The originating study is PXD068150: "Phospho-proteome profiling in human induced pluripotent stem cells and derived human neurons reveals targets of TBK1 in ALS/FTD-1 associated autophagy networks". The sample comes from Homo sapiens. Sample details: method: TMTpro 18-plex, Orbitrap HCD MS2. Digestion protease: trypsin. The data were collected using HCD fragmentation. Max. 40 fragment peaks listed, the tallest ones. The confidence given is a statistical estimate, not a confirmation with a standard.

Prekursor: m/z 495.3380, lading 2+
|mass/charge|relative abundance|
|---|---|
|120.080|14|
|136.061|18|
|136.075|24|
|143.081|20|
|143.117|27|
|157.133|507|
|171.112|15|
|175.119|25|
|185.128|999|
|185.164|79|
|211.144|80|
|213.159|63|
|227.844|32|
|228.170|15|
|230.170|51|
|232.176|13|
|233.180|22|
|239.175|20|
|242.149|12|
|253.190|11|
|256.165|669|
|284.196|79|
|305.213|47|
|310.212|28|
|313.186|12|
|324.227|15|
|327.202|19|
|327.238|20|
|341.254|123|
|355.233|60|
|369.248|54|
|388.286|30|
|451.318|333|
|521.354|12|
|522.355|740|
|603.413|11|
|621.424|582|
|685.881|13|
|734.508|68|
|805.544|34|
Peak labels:
y1+ +K[+304.2071]	451.318
y2+ +A	522.355
y3+ +V	621.424
y4+ +I	734.508
y5+ +A	805.544
b2+ +LA	185.128
b3+ +A	256.165
b4+ +I	369.248
y3-H2O+	603.413
a2+	157.133
a3+	228.170
a4+	341.254
int AA	143.081
int VA-CO	143.117
int VA	171.112
int IV-CO	185.164
int IV	213.159
int AIV	284.196
int AAIV	355.233
tag ion	305.213
Peptide: LAAIVAK[+304.2071]
Posterior probability: 0.98
Molecular formula: C40[13C]7H85N9[15N]2O11 | Calculated mass: 988.6606 Da | Precursor mass error: +0.9 ppm | Matched intensity: 91% | Cleavages seen: 5 of 6 | From protein: Large ribosomal subunit protein uL13 (RPL13A, P40429) | Location: 19-25 | Taxon: Homo sapiens